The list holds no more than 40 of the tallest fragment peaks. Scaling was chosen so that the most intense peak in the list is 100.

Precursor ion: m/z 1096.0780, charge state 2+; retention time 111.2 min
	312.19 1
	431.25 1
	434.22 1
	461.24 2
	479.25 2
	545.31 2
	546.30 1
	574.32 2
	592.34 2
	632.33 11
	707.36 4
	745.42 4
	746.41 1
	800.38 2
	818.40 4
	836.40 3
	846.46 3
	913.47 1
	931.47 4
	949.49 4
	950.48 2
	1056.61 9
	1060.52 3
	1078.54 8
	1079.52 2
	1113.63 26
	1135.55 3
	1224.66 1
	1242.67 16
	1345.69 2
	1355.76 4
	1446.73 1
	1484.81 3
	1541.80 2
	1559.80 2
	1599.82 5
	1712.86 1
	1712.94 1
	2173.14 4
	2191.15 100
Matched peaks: 545.31 y5, 632.33 y6, 745.42 y7, 846.46 y8, 1056.61 y10, 1113.63 y11, 1242.67 y12, 1355.76 y13, 1484.81 y14, 1599.82 y15, 479.25 b4, 592.34 b5, 707.36 b6, 836.40 b7, 949.49 b8, 1078.54 b9, 1135.55 b10, 1345.69 b12, 1446.73 b13, 1559.80 b14, 1224.66 y12-H2O, 461.24 b4-H2O, 574.32 b5-H2O, 818.40 b7-H2O, 931.47 b8-H2O, 1060.52 b9-H2O, 1541.80 b14-H2O, 2191.15 precursor, 312.19 internal-PLT
Ranked matches:
* LTYTLDEIEGPLTISNGNLK, 99%
Modifications: none | Formula: C97H159N23O34 | Bonds covered: 11 of 19 | Measured neutral mass: 2190.141 Da | Order not fixed by the main ion series: L1-T4, P11-L12, N16-K20

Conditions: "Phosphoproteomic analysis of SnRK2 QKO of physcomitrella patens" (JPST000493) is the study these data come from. The study looks for phosphoproteins that act downstream of SnRK2 protein kinases in abscisic acid (ABA) signalling in the moss Physcomitrella patens. Phosphoproteomes of a SnRK2 quadruple knockout mutant were measured by label-free LC-MS/MS, presumably alongside wild type. The sample: organism: Physcomitrella patens. Proteins were digested with trypsin. Recorded on TripleTOF 5600.